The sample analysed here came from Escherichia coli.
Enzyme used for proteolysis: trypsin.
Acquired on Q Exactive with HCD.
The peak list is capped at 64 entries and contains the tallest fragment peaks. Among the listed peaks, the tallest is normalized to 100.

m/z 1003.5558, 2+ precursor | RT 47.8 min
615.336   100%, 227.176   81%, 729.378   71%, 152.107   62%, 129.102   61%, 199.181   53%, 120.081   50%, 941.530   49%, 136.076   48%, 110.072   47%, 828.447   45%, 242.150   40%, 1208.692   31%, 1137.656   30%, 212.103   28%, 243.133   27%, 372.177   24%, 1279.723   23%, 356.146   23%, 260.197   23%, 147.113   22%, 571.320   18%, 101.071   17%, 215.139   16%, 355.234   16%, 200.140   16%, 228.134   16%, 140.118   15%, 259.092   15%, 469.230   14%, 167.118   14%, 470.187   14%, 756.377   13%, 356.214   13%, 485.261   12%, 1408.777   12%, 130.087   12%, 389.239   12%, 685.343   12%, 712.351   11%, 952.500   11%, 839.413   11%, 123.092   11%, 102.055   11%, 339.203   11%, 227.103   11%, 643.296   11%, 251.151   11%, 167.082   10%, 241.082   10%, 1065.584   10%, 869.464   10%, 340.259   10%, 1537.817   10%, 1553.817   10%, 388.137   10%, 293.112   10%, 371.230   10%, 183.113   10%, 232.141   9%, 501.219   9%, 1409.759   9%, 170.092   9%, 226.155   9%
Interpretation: LLIEEEAAK[Crotonyl]LVNPEELK [99%]
Mods: crotonylation on K9; Theoretical neutral mass: 2005.0983 Da; Intensity explained: 64%; Bond coverage: 14 of 16; From protein: ATP-dependent protease ATPase subunit HslU (hslU, P0A6H6); Position in protein: 224-240; Measured neutral mass: 2005.097 Da; Stretches of unproven order: P13-E14
Assigned peaks: 615.336 = y5 | 227.176 = b2 | 729.378 = y6 | 129.102 = y1-18 | 199.181 = a2 | 941.530 = y8 | 828.447 = y7 | 1208.692 = y10 | 1137.656 = y9 | 212.103 = internal NP | 243.133 = internal IE | 372.177 = internal IEE | 1279.723 = y11 | 356.146 = internal PEE | 260.197 = y2 | 147.113 = y1 | 215.139 = internal IE-28 | 259.092 = internal EE | 469.230 = internal PEEL | 470.187 = internal NPEE | 485.261 = internal LIEE | 1408.777 = y12 | 130.087 = y1-17 | 389.239 = y3 | 712.351 = y6-17 | 102.055 = immonium E | 339.203 = internal AAK[Crotonyl] | 227.103 = internal PE | 241.082 = internal EE-18 | 1065.584 = b9 | 869.464 = b8 | 340.259 = b3 | 1537.817 = y13 | 388.137 = internal EEE | 371.230 = y3-18 | 501.219 = internal IEEE